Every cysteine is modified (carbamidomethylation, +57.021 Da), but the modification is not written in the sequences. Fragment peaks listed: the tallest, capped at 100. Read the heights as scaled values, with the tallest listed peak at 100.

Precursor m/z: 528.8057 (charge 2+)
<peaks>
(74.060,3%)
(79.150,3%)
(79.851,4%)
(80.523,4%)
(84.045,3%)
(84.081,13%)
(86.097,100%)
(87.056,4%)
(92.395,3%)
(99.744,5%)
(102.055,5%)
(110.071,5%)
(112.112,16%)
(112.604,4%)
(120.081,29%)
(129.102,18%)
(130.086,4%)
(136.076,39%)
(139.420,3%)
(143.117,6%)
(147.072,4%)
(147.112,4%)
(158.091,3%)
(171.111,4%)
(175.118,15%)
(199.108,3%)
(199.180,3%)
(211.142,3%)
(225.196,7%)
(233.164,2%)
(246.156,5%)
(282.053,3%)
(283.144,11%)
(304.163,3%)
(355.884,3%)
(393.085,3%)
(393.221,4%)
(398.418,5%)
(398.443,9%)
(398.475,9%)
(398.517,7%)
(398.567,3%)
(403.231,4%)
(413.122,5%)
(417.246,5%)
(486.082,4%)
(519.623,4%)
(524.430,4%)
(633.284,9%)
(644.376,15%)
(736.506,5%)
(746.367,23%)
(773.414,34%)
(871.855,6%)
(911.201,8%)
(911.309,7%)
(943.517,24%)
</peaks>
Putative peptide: LGIENLIER
Confidence in the match: 0.99
Calculated monoisotopic mass: 1055.5975 Da
Intensity explained: 41%
Bond coverage: 7 of 8
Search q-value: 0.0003
Organism: Schistosoma mansoni
Observed mass: 1055.597 Da
Ions assigned: 175.118 y1, 304.163 y2, 417.246 y3, 644.376 y5, 773.414 y6, 943.517 y8, 171.111 b2, 158.091 y1-NH3, 143.117 a2, 84.045 immonium E-H2O, 86.097 immonium L/I, 87.056 immonium N, 102.055 immonium E

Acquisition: Source organism: Schistosoma mansoni. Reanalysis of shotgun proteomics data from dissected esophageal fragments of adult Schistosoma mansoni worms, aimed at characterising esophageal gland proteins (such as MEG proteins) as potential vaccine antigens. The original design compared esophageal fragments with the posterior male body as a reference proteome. Sample details: material: esophageal fragment of adult worm; time: adult, 45 days after mouse infection. The protease here was trypsin. The spectra were recorded on Q Exactive HF.